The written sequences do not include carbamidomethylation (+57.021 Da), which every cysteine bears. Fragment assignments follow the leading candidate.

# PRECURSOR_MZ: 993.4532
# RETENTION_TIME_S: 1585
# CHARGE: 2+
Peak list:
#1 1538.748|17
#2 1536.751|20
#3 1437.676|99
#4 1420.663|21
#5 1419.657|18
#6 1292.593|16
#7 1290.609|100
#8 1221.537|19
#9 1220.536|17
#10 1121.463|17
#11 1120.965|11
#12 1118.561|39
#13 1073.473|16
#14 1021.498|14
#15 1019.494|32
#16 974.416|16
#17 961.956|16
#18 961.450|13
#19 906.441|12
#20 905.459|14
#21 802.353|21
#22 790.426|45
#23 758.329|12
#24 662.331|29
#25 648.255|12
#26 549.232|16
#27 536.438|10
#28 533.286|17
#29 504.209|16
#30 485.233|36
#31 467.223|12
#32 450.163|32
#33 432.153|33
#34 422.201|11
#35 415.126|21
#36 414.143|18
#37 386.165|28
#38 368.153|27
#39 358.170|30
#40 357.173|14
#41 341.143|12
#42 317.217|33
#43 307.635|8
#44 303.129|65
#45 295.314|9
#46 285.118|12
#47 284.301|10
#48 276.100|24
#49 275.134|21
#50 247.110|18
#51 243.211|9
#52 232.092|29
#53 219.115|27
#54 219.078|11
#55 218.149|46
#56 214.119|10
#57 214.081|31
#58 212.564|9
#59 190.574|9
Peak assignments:
  218.149 y2 +AK
  317.217 y3 +V
  533.286 y5 +SE
  662.331 y6 +E
  790.426 y7 +K
  905.459 y8 +D
  1019.494 y9 +N
  1118.561 y10 +V
  1290.609 y12 +GD
  1437.676 y13 +F
  1536.751 y14 +V
  232.092 b3 +SSG
  303.129 b4 +A
  450.163 b5 +M(+15.99)
  549.232 b6 +V
  1419.657 y13-H2O
  1420.663 y13-NH3
  214.081 b3-H2O
  285.118 b4-H2O
  386.165 b5-CH4SO
  432.153 b5-H2O
  485.233 b6-CH4SO
  275.134 a4
  961.450 precursor-CH4SO(2+)
  214.119 internal VN
  219.078 internal AM(+15.99)
  219.115 internal M(+15.99)V-CO
  247.110 internal M(+15.99)V
  276.100 internal GAM(+15.99)
  358.170 internal NDK
  961.956 precursor-CH4SO(2+) iso1
Call: SSGAM(+15.99)VFGDVNDKESEVAK 99%
Elemental formula: C82H132N22O33S
Theoretical neutral mass: 1984.9048 Da
Precursor error: -6.5 ppm
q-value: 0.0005
Protein match: 4Fe-4S ferredoxin, iron-sulfur binding domain protein (Fjoh_1635, A5FJF2)
Position in protein: 972-990
Organism: Flavobacterium johnsoniae
Neutral mass: 1984.892 Da
Peptide ends: one end was not made by the enzyme

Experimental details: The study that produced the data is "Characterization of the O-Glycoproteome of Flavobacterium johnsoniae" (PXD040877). Organism of origin: Flavobacterium johnsoniae UW101. The sample: strain: UW101; material: soluble fraction; extract: SDS-PAGE gel bands, trypsin digest. Cleaved with trypsin. Instrument | Orbitrap Fusion Lumos.